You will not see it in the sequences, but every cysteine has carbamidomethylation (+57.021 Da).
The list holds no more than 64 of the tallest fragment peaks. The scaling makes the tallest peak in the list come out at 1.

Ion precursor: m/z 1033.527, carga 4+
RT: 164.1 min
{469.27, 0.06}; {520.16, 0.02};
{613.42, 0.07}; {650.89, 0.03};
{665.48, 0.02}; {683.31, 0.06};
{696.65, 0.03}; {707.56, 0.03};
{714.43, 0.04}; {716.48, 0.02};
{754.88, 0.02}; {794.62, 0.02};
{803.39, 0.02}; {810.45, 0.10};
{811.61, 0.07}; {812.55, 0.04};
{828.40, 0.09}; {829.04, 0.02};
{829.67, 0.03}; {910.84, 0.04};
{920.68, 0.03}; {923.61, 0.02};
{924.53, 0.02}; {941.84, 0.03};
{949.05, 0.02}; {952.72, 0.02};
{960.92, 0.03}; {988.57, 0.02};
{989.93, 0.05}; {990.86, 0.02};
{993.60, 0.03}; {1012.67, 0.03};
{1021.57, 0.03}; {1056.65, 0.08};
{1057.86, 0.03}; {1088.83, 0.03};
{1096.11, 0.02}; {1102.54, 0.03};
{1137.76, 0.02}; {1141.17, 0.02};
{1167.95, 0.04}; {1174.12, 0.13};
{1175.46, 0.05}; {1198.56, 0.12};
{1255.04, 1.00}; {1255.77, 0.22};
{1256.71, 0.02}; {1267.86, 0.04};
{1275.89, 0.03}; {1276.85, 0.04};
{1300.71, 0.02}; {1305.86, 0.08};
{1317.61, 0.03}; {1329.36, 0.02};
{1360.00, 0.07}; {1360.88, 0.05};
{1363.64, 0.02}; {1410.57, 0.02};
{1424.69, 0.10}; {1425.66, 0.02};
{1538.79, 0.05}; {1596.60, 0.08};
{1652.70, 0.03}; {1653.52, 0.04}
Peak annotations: none made
Assignment: no confident match
Measured neutral mass: 4130.079 Da

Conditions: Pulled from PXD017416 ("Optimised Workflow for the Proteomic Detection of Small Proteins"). Sample: Bacillus subtilis subsp. subtilis str. 168. Sample conditions: strain: 168 trp+; material: cells; extract: Lys-C digest; method: LTQ Orbitrap Elite, CID. The peptide ions were fragmented by CID. Fragment masses are of low resolution, good to about 0.5 m/z.